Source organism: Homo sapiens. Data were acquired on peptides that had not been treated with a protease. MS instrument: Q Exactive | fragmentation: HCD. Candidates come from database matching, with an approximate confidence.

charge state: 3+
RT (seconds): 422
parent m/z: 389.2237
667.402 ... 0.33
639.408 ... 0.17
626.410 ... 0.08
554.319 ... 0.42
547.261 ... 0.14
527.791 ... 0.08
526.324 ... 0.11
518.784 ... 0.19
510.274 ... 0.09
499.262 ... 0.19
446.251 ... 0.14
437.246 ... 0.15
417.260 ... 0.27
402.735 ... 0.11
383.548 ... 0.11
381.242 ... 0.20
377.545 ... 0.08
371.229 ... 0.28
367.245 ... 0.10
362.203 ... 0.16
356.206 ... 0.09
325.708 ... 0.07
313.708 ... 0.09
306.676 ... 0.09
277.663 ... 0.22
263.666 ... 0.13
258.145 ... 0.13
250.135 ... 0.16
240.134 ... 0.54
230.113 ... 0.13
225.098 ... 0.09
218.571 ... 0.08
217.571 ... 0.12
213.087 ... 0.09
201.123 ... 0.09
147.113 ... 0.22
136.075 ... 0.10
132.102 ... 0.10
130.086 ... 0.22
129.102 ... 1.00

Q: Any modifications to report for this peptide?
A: Nope.

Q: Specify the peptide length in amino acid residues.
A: 9 residues in total.

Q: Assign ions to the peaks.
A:
147.113 y1 +K
362.203 y3 +SQ
499.262 y4 +H
250.135 y4 2+
306.676 y5 2+ +L
417.260 b3 +RLF
554.319 b4 +H
277.663 b4 2+
667.402 b5 +L
402.735 b6 2+ +H
446.251 b7 2+ +S
510.274 b8 2+ +Q
129.102 y1-H2O
130.086 y1-NH3
258.145 y2-NH3
437.246 b7-H2O 2+
526.324 a4
639.408 a5
383.548 precursor-NH3 3+
225.098 HS internal

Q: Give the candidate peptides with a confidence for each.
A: RLFHLHSQK
Chance of being right: 99%

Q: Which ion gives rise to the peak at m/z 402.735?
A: The signal at m/z 402.735 corresponds to b6 2+, namely the first 6 residues (RLFHLH), charge 2+.

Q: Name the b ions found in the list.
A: b3, b4, b5, b6, b7 and b8.

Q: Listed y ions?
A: y1, y3, y4 and y5.

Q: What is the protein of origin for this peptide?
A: Lymphocyte antigen 75 (LY75, O60449), residues 74 to 82.